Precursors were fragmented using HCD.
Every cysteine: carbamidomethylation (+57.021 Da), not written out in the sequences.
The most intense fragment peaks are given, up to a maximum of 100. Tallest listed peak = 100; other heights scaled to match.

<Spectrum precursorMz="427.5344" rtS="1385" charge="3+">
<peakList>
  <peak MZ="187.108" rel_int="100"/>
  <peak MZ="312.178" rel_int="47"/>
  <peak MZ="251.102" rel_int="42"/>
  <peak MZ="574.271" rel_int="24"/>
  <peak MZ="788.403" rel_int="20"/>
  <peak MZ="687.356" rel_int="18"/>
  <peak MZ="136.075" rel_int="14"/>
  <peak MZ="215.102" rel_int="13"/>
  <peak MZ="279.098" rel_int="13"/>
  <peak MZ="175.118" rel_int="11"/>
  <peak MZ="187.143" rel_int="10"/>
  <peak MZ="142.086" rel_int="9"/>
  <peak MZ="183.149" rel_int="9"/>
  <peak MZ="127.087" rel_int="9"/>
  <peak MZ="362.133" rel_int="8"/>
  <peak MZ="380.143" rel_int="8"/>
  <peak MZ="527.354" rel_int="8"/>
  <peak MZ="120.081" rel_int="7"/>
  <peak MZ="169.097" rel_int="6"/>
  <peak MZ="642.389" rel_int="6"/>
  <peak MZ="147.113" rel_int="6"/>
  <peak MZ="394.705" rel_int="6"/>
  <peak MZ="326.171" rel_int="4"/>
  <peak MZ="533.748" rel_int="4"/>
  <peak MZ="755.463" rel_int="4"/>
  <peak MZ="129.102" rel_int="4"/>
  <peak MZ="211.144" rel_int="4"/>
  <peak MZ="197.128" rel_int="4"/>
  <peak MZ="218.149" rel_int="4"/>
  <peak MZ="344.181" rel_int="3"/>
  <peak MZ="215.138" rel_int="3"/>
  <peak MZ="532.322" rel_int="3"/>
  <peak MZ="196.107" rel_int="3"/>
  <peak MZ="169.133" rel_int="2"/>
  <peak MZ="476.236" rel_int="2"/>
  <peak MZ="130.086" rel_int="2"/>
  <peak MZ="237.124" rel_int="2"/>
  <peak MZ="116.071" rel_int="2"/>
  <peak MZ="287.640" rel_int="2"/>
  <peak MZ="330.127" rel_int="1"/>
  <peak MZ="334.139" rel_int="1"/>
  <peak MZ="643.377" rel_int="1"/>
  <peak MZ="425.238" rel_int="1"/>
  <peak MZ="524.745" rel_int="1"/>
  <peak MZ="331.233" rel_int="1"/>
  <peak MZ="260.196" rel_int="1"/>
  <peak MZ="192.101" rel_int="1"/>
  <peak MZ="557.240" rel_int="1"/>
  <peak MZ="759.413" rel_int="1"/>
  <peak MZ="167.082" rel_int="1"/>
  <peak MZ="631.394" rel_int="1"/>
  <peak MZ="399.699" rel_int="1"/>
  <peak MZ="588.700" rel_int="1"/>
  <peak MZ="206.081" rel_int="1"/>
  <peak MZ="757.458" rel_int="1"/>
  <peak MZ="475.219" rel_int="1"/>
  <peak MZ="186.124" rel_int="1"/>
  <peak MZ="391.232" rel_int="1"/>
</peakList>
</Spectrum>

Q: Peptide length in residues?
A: Residue count: 10.

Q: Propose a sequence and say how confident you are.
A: DVDYTLFDHR
Posterior probability: 0.99

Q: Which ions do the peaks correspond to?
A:
y1 175.12
y2 312.18
y4 574.27
y4^2 287.64
y5 687.36
y5^2 344.18
y6 788.40
y6^2 394.71
y7^2 476.24
y8^2 533.75
b2 215.10
b3 330.13
y4-NH3 557.24
y8-H2O^2 524.75
a2 187.11
internal-TL-CO 187.14
internal-TL-H2O 197.13
internal-TL 215.14
internal-DY-CO 251.10
internal-DY 279.10
internal-DYT-H2O 362.13
internal-DYT 380.14
imm F 120.08
imm Y 136.08

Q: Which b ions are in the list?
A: b2 and b3.